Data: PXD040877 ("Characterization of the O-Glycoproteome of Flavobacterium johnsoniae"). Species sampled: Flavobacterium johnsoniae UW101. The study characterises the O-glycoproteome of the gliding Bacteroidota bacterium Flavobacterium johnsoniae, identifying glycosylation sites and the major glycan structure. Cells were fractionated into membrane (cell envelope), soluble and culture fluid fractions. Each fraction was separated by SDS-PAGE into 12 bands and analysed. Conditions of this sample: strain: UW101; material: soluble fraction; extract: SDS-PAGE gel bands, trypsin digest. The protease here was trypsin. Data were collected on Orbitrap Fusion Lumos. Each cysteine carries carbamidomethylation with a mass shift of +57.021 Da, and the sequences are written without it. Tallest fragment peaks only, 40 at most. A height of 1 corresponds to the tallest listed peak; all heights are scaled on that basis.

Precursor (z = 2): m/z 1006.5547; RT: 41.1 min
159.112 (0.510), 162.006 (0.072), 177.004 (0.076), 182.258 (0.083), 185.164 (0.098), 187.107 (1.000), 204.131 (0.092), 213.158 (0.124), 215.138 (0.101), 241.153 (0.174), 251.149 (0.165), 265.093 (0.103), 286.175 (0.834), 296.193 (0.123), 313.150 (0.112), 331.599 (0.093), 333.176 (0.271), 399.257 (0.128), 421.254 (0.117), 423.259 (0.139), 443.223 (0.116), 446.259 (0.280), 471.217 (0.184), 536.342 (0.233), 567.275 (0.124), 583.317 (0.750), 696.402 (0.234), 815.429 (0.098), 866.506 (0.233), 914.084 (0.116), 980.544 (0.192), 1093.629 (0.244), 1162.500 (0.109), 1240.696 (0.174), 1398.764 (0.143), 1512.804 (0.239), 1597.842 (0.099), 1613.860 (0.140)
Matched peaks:
ion	m/z
y3	333.176
y4	446.259
y5	583.317
y6	696.402
y8	866.506
y9	980.544
y10	1093.629
y11	1240.696
y13	1398.764
y14	1512.804
y15	1613.860
b2	187.107
b3	286.175
b4	399.257
a2	159.112
internal VL-CO	185.164
internal VL	213.158
internal LT	215.138
internal IH	251.149
internal GLIH	421.254
Candidate: SVVLTNGTFLNGLIHIGEK
Confidence in the match: confident, 99%
Theoretical neutral mass: 2011.1102 Da
Precursor error: -7.6 ppm
Explained intensity: 74%
Bonds covered: 13 of 18
From protein: tRNA uridine 5-carboxymethylaminomethyl modification enzyme MnmG (mnmG, A5FL86)
Order taken from the database: S1-V2, G7-T8, G12-L13, G17-K19